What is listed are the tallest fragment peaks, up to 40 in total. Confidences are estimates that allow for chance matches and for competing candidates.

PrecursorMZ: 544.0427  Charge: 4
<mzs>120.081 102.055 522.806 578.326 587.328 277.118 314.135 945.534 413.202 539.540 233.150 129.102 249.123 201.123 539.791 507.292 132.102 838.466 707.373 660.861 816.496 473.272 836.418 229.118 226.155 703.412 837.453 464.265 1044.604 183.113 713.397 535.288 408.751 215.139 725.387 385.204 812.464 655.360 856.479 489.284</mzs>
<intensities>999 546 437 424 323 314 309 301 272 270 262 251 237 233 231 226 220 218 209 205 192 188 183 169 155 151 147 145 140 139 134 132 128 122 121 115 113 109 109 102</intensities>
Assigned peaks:
- y1, 132.102
- y2, 233.150
- y6, 703.412
- y7, 816.496
- y7²⁺, 408.751
- y8, 945.534
- y8²⁺, 473.272
- y9, 1044.604
- y9²⁺, 522.806
- y10²⁺, 587.328
- y11²⁺, 660.861
- y12²⁺, 725.387
- y2-H2O, 215.139
- y4-NH3²⁺, 201.123
- y8-H2O²⁺, 464.265
- b5-NH3, 507.292
- b6-NH3, 578.326
- b7-NH3, 707.373
- b8-NH3, 836.418
- precursor-H2O⁴⁺, 539.540
- precursor-NH3⁴⁺, 539.791
- int PK, 226.155
- int EV, 229.118
- int EF-CO, 249.123
- int EF, 277.118
- imm E, 102.055
- imm F, 120.081
Call: QGPKIAEEFEVELERGKTL
Posterior probability: 99%
Also possible: none found
Intensity explained: 77% | Backbone bonds with an ion: 9 of 18 | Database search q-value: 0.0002 | Source protein: Pyruvate carboxylase, mitochondrial (PC, P11498) | Residues: 1040-1058 | Order taken from the database: Q1-E7, E14-K17

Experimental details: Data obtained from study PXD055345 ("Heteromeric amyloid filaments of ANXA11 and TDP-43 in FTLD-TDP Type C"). The sample analysed here came from Homo sapiens. Conditions of this sample: material: prefrontal cortex, sarkosyl-insoluble filament extract; clinical group: FTLD-TDP type C; extract: sarkosyl-insoluble, chymotrypsin digest; fraction: 3. The protein sample was treated with chymotrypsin for digestion. Setup: Q Exactive Plus, HCD.